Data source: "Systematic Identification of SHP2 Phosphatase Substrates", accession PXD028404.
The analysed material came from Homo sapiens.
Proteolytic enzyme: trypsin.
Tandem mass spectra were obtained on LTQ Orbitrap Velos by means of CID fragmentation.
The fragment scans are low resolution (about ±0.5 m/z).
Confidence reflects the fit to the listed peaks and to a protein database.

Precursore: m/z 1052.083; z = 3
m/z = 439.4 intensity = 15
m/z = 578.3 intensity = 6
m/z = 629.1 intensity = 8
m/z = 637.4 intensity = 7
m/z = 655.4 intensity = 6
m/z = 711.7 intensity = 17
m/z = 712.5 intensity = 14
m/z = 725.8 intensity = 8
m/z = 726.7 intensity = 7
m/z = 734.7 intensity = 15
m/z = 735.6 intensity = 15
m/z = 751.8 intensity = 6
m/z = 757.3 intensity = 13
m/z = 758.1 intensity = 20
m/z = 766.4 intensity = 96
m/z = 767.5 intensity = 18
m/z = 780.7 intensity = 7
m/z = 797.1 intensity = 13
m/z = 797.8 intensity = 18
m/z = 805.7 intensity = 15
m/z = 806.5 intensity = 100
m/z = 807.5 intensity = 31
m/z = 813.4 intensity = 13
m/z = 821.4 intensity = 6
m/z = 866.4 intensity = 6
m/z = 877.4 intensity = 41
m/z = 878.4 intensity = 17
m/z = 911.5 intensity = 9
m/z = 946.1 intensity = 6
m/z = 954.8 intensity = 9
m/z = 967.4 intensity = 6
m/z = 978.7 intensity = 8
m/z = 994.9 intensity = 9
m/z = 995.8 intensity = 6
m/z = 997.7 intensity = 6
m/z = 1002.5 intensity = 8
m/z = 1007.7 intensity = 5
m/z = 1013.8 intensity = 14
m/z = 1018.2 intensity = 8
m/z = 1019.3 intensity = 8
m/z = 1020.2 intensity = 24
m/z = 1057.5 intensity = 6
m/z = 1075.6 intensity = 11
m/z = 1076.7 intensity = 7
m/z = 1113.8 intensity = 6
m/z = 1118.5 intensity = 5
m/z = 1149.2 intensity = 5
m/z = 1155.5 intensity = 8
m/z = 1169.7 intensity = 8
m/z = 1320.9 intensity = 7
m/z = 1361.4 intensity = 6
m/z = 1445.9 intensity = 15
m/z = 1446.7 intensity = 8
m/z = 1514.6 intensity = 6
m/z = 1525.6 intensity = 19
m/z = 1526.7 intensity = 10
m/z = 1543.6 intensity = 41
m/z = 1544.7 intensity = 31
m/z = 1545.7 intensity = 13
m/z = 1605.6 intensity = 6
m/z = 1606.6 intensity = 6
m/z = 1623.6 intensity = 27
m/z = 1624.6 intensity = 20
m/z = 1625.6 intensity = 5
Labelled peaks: {"877.4": "y7+", "439.4": "y7++", "1075.6": "y9+ +PT", "1514.6": "y12+ +PC[+58.0055]T[+79.9663]", "806.5": "y13++ +P", "911.5": "y15++ +PL", "994.9": "y16++ +S[+79.9663]", "866.4": "b8+", "1543.6": "b14+", "1057.5": "y9-H2O+", "757.3": "y13-H3PO4++", "946.1": "y16-H3PO4++", "1525.6": "b14-H2O+", "878.4": "y7+ isotope", "1076.7": "y9+ isotope", "1526.7": "b14-H2O+ isotope", "1544.7": "b14+ isotope"}
Ranking: {"YSLADQTSGDQS[+79.9663]PLPPC[+58.0055]T[+79.9663]PTPPC[+58.0055]AEM[+15.9949]R": "outside chance, 30%", "YSLADQTSGDQS[+79.9663]PLPPC[+58.0055]TPT[+79.9663]PPC[+58.0055]AEM[+15.9949]R": "outside chance, 20%", "YS[+79.9663]LADQTSGDQSPLPPC[+58.0055]T[+79.9663]PTPPC[+58.0055]AEM[+15.9949]R": "outside chance, 5%", "YSLADQTS[+79.9663]GDQSPLPPC[+58.0055]T[+79.9663]PTPPC[+58.0055]AEM[+15.9949]R": "outside chance, 5%"}
Too few site-determining ions to place the modification firmly.